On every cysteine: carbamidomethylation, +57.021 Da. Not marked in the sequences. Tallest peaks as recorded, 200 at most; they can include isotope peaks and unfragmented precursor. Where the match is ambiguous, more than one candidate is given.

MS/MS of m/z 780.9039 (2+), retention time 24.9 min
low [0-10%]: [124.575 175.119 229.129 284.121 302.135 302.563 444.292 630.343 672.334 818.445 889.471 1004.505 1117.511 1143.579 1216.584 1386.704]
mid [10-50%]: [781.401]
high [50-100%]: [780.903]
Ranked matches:
  ATEVRDASTGEVVAR: 0.99
Molecular formula: C63H109N21O25
Theoretical neutral mass: 1559.7903 Da
Precursor mass error: +1.9 ppm
Intensity explained: 99%
Bonds covered: 7 of 14
Protein: Phenylacetic acid degradation bifunctional protein PaaZ (paaZ, A0AAJ6AQF5)
Protein positions: 22-36
Neutral mass: 1559.793 Da
Peak assignments:
175.119 → y1
229.129 → y2-NH3
284.121 → b3-H2O
302.135 → b3
444.292 → y4
630.343 → y12 2+
672.334 → b6
780.903 → parent 2+
781.401 → parent 2+ M+1
818.445 → y8
889.471 → y9
1004.505 → y10
1117.511 → b11
1143.579 → y11-NH3
1216.584 → b12
1386.704 → b14

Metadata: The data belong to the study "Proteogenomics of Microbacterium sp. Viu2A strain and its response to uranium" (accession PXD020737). The sample analysed here came from Microbacterium sp. The sample: strain: Viu2A. Peptides were generated by digestion with trypsin. Which instrument? Q Exactive HF.